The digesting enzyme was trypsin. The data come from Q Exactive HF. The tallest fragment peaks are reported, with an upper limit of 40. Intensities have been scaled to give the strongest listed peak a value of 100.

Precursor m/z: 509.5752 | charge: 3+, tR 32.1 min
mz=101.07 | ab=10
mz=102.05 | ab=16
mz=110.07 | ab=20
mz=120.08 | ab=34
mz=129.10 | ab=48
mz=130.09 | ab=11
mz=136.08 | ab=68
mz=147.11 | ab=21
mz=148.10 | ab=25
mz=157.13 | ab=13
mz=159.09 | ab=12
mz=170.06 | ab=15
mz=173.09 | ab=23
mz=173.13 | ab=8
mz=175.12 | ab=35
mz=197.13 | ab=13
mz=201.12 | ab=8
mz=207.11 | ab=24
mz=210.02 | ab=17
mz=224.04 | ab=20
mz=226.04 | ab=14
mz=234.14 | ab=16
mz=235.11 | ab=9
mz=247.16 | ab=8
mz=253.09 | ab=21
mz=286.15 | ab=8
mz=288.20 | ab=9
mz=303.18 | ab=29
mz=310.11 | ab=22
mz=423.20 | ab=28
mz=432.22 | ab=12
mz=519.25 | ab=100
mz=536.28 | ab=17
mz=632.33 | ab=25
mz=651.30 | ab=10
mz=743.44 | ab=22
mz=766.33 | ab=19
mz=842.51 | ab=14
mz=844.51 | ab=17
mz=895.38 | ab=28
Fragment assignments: 175.12 = y1, 303.18 = y2, 432.22 = y3, 519.25 = y4, 632.33 = y5, 253.09 = b2, 310.11 = b3, 423.20 = b4, 536.28 = b5, 651.30 = b6, 766.33 = b7, 895.38 = b8, 286.15 = y2-NH3, 173.13 = int IS-CO, 201.12 = int IS, 101.07 = Q immonium, 102.05 = E immonium, 110.07 = H immonium
Proposed peptide: DHGLIDDEISEQR, 0.99
Modifications: none | Molecular formula: C62H99N19O26 | Monoisotopic mass: 1525.7009 Da | Explained intensity: 48% | Backbone bonds with an ion: 11 of 12 | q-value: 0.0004 | Neutral mass: 1525.704 Da | Stretches of unproven order: D1-H2